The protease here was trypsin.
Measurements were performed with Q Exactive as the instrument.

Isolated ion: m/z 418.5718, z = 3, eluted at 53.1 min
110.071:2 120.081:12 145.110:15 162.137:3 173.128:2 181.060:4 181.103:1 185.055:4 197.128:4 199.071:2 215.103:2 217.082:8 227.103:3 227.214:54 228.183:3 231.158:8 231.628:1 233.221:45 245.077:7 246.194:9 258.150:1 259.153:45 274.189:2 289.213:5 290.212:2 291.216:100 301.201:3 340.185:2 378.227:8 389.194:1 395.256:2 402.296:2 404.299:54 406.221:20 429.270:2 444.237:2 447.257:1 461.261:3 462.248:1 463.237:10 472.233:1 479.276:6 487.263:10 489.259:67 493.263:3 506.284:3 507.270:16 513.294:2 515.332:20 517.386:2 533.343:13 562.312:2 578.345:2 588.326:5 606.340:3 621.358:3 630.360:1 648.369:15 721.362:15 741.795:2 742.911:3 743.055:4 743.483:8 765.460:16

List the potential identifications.
- [iTRAQ4plex]-NFTVDELK[iTRAQ4plex] [99%]

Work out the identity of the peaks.
imm F = 120.081 | intact tag = 145.110 | int(VD) = 215.103 | int(DE-CO) = 217.082 | a1 = 231.158 | int(DE) = 245.077 | b1 = 259.153 | y1-NH3 = 274.189 | y1 = 291.216 | a2 = 378.227 | b2-NH3 = 389.194 | y2 = 404.299 | b2 = 406.221 | a3 = 479.276 | b3-H2O = 489.259 | b3 = 507.270 | y3-H2O = 515.332 | y3 = 533.343 | a4 = 578.345 | b4-H2O = 588.326 | b4 = 606.340 | y4-H2O = 630.360 | y4 = 648.369 | b5 = 721.362